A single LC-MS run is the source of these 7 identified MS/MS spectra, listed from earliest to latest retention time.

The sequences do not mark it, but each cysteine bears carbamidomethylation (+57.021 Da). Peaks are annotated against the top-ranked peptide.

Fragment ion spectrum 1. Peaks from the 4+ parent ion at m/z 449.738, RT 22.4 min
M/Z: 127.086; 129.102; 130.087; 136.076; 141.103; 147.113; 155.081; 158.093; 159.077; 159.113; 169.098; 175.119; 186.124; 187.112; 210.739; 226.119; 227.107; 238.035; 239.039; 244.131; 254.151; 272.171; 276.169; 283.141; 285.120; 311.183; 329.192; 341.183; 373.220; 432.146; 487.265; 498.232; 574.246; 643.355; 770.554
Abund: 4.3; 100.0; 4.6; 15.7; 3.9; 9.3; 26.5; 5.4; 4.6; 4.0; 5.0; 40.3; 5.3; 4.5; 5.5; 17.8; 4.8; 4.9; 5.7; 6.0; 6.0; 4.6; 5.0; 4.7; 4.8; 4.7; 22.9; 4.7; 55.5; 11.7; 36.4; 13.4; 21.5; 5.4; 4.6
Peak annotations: 175.119 = y1 +R, 276.169 = y2 +T, 373.220 = y3 +P, 187.112 = y3++, 487.265 = y4 +N, 244.131 = b2 +DK, 574.246 = b6, 158.093 = y1-NH3, 226.119 = b2-H2O, 227.107 = b2-NH3, 127.086 = internal-PG-CO, 141.103 = internal-PA-CO, 155.081 = internal-PG, 159.077 = internal-TG, 169.098 = internal-PA, 254.151 = internal-PGV, 341.183 = internal-PGVS
Possible peptides: {"DKTGGDPAKPGVSVNPTR": "90%"}
Source protein: RNA methyltransferase (TGRH88_026080, A0A7J6KAR7); Taxon: Toxoplasma gondii

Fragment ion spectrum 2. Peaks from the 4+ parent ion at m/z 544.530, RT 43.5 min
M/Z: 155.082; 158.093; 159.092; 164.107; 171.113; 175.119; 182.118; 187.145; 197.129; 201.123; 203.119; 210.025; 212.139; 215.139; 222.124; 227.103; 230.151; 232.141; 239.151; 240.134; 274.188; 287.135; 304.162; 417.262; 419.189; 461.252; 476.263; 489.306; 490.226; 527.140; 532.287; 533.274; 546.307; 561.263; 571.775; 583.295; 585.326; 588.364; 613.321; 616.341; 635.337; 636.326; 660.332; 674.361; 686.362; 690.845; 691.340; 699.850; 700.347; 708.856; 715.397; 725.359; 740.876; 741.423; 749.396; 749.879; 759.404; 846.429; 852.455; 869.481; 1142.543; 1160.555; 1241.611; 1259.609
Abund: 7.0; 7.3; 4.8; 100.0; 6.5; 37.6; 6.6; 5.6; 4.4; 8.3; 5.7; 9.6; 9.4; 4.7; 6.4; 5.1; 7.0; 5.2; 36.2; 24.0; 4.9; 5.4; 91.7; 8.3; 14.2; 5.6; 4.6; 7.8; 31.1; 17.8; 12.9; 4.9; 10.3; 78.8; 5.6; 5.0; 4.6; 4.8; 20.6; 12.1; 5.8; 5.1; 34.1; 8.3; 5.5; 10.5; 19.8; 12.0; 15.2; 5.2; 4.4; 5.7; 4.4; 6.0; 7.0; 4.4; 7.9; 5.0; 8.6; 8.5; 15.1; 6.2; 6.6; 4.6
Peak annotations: 175.119 = y1 +R, 304.162 = y2 +E, 419.189 = y3 +D, 490.226 = y4 +A, 561.263 = y5 +A, 660.332 = y6 +V, 759.404 = y7 +V, 846.429 = y8 +S, 869.481 = b8, 708.856 = b13++, 158.093 = y1-NH3, 287.135 = y2-NH3, 239.151 = b2-H2O, 240.134 = b2-NH3, 715.397 = b7-NH3, 852.455 = b8-NH3, 583.295 = b11-NH3++, 699.850 = b13-H2O++, 700.347 = b13-NH3++, 749.879 = b14-NH3++, 155.082 = internal-PG, 171.113 = internal-GI, 227.103 = internal-PE, 476.263 = internal-PGIAH, 613.321 = internal-PGIAHH
Possible peptides: {"QKPGIAHHPESFSVVAADER": "90%"}
Source protein: Rhoptry protein 4 (ROP4, Q5Y808); Taxon: Toxoplasma gondii

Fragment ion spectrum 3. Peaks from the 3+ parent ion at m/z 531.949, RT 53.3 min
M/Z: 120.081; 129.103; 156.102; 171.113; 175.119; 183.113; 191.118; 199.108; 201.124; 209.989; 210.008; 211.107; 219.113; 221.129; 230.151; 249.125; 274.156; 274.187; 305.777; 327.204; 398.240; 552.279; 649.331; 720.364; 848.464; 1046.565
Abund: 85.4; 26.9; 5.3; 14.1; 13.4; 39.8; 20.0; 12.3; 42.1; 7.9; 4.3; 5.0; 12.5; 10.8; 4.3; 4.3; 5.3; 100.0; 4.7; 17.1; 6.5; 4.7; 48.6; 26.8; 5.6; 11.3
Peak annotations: 175.119 = y1 +R, 274.187 = y2 +V, 552.279 = y4 +YD, 649.331 = y5 +P, 720.364 = y6 +A, 848.464 = y7 +K, 1046.565 = y9 +PT, 211.107 = b2-H2O, 201.124 = a2, 171.113 = internal-VA, 191.118 = internal-AF-CO, 199.108 = internal-TP, 219.113 = internal-AF, 221.129 = internal-FT-CO, 230.151 = internal-TK, 249.125 = internal-FT, 327.204 = internal-PTK, 398.240 = internal-PTKA, 120.081 = imm(F)
Possible peptides: {"EVAFTPTKAPYDVR": "99%"}

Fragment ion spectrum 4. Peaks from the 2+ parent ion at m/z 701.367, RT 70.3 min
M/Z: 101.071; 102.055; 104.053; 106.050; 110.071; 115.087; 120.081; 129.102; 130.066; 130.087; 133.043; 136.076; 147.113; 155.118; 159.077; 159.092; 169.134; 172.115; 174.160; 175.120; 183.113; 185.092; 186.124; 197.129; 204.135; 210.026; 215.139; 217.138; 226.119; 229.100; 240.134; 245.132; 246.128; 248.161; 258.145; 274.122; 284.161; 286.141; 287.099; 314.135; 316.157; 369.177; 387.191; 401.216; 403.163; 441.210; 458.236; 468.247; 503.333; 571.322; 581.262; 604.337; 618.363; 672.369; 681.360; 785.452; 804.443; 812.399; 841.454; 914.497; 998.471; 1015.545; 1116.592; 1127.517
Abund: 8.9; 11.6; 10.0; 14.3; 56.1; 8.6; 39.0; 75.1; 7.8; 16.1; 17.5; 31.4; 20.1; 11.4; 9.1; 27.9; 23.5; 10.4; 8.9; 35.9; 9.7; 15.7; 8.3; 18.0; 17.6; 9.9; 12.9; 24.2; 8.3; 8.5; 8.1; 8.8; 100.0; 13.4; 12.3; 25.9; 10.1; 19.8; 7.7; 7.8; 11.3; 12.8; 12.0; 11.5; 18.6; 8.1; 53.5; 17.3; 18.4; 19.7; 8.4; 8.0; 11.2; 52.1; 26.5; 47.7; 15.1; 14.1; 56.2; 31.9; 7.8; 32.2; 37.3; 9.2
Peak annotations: 175.120 = y1 +R, 401.216 = y3 +PE, 458.236 = y4 +G, 571.322 = y5 +L, 672.369 = y6 +T, 785.452 = y7 +I, 914.497 = y8 +E, 1015.545 = y9 +T, 1116.592 = y10 +T, 286.141 = b3 +DGI, 387.191 = b4 +T, 441.210 = y4-NH3, 369.177 = b4-H2O, 258.145 = a3, 102.055 = imm(E)
Possible peptides: {"DGITTEITLGPER": "99%"}
Source protein: Actin like protein ALP1 (BN1205_070570, B6KS69); Taxon: Toxoplasma gondii
Looks chimeric with: CIEWMGGVGYTK, charge 2, m/z 700.82; its peaks: 147.113 = y1, 248.161 = y2, 274.122 = b2, 403.163 = b3, 468.247 = y4, 681.360 = y7, 812.399 = y8, 1127.517 = y10

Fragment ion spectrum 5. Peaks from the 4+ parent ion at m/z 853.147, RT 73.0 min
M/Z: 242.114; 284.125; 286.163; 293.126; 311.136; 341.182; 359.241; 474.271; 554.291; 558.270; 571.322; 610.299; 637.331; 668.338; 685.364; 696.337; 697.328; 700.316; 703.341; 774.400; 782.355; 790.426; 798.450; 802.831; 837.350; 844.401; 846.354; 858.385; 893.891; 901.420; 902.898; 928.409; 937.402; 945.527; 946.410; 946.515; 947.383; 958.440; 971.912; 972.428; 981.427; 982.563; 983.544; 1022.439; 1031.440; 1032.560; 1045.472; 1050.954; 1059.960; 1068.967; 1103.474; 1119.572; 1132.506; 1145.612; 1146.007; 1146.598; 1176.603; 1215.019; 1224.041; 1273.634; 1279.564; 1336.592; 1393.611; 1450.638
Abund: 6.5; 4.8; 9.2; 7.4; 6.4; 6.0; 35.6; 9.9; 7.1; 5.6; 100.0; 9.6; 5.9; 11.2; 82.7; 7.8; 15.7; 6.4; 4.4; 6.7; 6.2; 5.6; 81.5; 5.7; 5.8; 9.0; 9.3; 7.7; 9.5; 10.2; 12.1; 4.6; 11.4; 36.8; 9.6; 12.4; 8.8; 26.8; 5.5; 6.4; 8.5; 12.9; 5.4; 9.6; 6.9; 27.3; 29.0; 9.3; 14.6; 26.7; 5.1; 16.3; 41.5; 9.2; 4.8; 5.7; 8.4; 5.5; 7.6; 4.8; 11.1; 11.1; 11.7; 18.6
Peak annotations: 359.241 = y3 +AIR, 474.271 = y4 +D, 571.322 = y5 +P, 286.163 = y5++, 685.364 = y6 +N, 798.450 = y7 +L, 945.527 = y8 +F, 1032.560 = y9 +S, 1119.572 = y10 +S, 1176.603 = y11 +G, 637.331 = y12++ +P, 341.182 = b3 +KPD, 700.316 = b6 +TEE, 858.385 = b8 +GT, 1103.474 = b11 +SGT, 802.831 = b15++, 846.354 = b16++ +S, 902.898 = b17++ +L, 946.410 = b18++ +S, 1068.967 = b21++ +STG, 1146.007 = b23++ +PG, 554.291 = y5-NH3, 668.338 = y6-NH3, 837.350 = b16-H2O++, 893.891 = b17-H2O++, 937.402 = b18-H2O++, 981.427 = b19-NH3++, 1031.440 = b20-H2O++, 1059.960 = b21-H2O++, 1224.041 = b25-H2O++, 242.114 = internal-PGS, 284.125 = internal-PDA
Possible peptides: {"KPDTEEGTSGTFCGHSLSSTGPGSSFLNPDAIR": "99%"}

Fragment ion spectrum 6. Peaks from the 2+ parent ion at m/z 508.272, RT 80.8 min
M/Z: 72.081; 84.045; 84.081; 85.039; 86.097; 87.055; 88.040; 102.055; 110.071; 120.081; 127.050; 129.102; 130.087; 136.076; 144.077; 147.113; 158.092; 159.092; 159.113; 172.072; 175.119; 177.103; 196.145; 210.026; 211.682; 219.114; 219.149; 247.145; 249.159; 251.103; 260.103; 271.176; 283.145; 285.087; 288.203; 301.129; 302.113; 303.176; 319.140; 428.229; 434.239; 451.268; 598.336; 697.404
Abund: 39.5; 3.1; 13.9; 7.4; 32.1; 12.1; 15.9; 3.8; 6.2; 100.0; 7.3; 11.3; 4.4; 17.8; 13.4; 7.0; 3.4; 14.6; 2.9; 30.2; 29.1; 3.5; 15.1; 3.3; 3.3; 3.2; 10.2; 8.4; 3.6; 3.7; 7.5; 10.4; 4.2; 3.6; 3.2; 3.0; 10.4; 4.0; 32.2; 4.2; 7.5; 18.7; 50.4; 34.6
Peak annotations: 175.119 = y1 +R, 288.203 = y2 +L, 451.268 = y3 +Y, 598.336 = y4 +F, 697.404 = y5 +V, 172.072 = b2 +NG, 319.140 = b3 +F, 158.092 = y1-NH3, 271.176 = y2-NH3, 434.239 = y3-NH3, 301.129 = b3-H2O, 302.113 = b3-NH3, 87.055 = a1, 144.077 = a2, 219.149 = internal-FV-CO, 247.145 = internal-FV, 72.081 = imm(V), 86.097 = imm(L/I), 120.081 = imm(F), 136.076 = imm(Y)
Possible peptides: {"NGFVFYLR": "99%"}
Source protein: Uncharacterized protein (BN1205_038970, B9PXV0); Taxon: Toxoplasma gondii

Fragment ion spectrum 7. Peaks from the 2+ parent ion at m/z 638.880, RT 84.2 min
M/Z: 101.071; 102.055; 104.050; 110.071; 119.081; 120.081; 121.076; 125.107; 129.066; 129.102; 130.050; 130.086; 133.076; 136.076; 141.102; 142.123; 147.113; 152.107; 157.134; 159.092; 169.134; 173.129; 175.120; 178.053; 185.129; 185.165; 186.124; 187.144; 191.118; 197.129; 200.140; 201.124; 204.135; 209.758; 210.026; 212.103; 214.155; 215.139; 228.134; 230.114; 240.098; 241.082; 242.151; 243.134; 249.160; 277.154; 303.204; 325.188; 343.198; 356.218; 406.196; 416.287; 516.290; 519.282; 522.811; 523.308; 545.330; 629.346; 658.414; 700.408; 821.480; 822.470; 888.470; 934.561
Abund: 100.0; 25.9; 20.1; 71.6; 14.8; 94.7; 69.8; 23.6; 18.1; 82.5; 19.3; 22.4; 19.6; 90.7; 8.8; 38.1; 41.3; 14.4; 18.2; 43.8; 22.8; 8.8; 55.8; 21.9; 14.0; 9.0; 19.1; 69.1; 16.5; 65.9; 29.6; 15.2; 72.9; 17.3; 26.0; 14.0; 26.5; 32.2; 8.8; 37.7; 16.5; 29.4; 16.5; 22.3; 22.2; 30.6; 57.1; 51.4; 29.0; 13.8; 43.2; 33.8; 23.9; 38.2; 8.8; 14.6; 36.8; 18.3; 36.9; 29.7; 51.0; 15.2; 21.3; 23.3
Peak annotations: 147.113 = y1 +K, 204.135 = y2 +G, 303.204 = y3 +V, 416.287 = y4 +I, 545.330 = y5 +E, 658.414 = y6 +L, 821.480 = y7 +Y, 934.561 = y8 +L, 215.139 = b2 +LT, 343.198 = b3 +Q, 129.102 = y1-H2O, 130.086 = y1-NH3, 186.124 = y2-H2O, 522.811 = y9-H2O++, 197.129 = b2-H2O, 325.188 = b3-H2O, 187.144 = a2, 356.218 = internal-LEI, 406.196 = internal-YLE, 519.282 = internal-LYLE, 101.071 = imm(Q), 102.055 = imm(E), 136.076 = imm(Y)
Possible peptides: {"LTQLYLEIVGK": "99%"}

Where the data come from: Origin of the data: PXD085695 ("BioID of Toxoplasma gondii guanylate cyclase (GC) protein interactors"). The biological material was derived from Toxoplasma gondii RH. Sample conditions: strain: RH; material: tachyzoites (purified from human foreskin fibroblasts); treatment: biotin 160 µM; time: 18 h; medium: D10 medium on human foreskin fibroblasts; extract: streptavidin pull-down of biotinylated proteins, on-bead trypsin digest. enzyme=trypsin. Measurements were performed with Q Exactive as the instrument.